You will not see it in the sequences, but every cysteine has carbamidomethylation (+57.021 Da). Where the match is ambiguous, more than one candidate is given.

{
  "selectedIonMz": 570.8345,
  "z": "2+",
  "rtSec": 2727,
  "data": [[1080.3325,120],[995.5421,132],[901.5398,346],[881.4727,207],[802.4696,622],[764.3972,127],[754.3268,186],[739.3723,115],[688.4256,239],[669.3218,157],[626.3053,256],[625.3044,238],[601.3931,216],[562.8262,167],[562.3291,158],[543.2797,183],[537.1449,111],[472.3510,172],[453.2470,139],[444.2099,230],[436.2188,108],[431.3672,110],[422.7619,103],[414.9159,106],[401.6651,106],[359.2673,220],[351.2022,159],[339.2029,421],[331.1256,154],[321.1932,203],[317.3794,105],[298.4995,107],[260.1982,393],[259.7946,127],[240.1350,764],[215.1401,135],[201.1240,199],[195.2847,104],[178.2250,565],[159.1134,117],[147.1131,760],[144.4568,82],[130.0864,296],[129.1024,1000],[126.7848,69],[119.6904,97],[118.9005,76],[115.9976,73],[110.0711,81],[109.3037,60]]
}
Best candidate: [Gln->pyro-Glu]-QKVNSEIVIK
Est. probability: 0.99
Other contenders: none close
Modified residues: cyclisation to pyroglutamate on the N-terminus
Elemental formula: C51H89N13O16
Monoisotopic mass: 1139.6550 Da
Precursor mass error: -0.5 ppm
Share of listed intensity explained: 64%
Bonds covered: 8 of 9
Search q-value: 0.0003
Precursor neutral mass: 1139.654 Da
Matched peaks: 129.10 is y(1)-H2O, 240.14 is b(2), 147.11 is y(1), 802.47 is y(7), 339.20 is b(3), 260.20 is y(2), 901.54 is y(8), 130.09 is y(1)-NH3, 688.43 is y(6), 444.21 is int NSEI, 359.27 is y(3), 601.39 is y(5), 881.47 is b(8), 321.19 is b(3)-H2O, 472.35 is y(4), 562.83 is parent-NH3 2+ isotope, 562.33 is parent-NH3 2+, 669.32 is b(6), 331.13 is int NSE, 453.25 is b(4), 764.40 is b(7)-H2O, 436.22 is b(4)-NH3

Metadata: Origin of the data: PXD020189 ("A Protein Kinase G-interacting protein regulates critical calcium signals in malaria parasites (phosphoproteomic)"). Taxon: Plasmodium berghei ANKA. Sample conditions: strain: ANKA. The proteins underwent trypsin digestion. The data come from Orbitrap Fusion Lumos.